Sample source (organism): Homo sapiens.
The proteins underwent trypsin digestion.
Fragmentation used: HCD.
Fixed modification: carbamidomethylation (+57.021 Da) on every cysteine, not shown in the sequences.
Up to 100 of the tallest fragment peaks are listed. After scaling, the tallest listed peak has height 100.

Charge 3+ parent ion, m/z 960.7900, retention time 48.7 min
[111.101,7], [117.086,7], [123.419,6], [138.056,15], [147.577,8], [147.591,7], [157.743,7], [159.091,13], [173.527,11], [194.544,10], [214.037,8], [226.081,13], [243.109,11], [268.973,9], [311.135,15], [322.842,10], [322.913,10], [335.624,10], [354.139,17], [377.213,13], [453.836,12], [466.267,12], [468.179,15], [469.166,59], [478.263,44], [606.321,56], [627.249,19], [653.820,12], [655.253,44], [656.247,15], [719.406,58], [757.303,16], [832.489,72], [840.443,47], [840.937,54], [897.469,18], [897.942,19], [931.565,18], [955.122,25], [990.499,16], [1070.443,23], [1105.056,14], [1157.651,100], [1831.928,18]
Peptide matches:
* QNQDWTQWNPSHSNPEVLLQTTTR (confidence 99%)
Mods: none; Elemental formula: C124H186N38O42; Monoisotopic mass: 2879.3587 Da; Matched intensity: 73%; Backbone bonds with an ion: 12 of 23; Source protein: CD44 antigen (CD44, P16070); Position in protein: 320-343
Fragment annotation:
377.213  y3
478.263  y4
606.321  y5
719.406  y6
832.489  y7
931.565  y8
1157.651  y10
840.443  y15²⁺
897.469  y16²⁺
990.499  y17²⁺
1105.056  y19²⁺
243.109  b2
226.081  b2-NH3
354.139  b3-NH3
468.179  b4-H2O
469.166  b4-NH3
655.253  b5-NH3
1070.443  b8-NH3
955.122  prec-NH3³⁺
159.091  imm. W
840.937  y15²⁺ 13C